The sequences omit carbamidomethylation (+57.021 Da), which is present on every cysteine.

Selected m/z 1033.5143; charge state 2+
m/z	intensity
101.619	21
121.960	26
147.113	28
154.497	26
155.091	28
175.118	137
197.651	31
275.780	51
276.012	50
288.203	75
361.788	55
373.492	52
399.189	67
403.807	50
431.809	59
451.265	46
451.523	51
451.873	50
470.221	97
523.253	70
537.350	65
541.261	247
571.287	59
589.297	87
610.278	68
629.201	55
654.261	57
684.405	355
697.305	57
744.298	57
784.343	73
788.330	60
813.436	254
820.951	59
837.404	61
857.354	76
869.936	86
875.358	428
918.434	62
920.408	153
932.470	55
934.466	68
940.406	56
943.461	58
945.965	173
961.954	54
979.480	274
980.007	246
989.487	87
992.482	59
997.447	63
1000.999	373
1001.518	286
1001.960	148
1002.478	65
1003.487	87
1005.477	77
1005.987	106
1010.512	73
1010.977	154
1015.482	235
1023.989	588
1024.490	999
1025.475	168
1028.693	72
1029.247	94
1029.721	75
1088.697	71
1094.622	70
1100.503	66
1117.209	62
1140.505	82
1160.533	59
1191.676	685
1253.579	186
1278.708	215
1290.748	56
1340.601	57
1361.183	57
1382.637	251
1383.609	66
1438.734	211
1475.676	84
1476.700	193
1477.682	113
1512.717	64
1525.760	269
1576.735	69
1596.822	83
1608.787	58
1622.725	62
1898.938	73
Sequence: TPEAAASCSPPALEPEAVIR [0.95]
Modified residues: only the fixed ones | Formula: C88H144N24O31S | Precursor error: -0.5 ppm | Bond coverage: 14 of 19 | Order not shown by the fragments: T1-P2, P11-A12, P15-V18
Peak identities:
prec-H2O^2: 1024.490
y11: 1191.676
b9: 875.358
y6: 684.405
y14: 1525.760
y7: 813.436
b14: 1382.637
b6: 541.261
y12: 1278.708
y13: 1438.734
b13: 1253.579
y1: 175.118
b5: 470.221
y17^2: 869.936
y15: 1596.822
b12: 1140.505
b9-H2O: 857.354
y2: 288.203
b6-H2O: 523.253
y10: 1094.622
y18^2: 934.466
b7-H2O: 610.278
b4: 399.189
b8: 788.330

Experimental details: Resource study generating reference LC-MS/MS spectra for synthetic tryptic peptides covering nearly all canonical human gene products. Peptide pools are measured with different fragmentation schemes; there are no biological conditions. Fragment ions were generated by HCD. These are synthetic peptides, not a digest.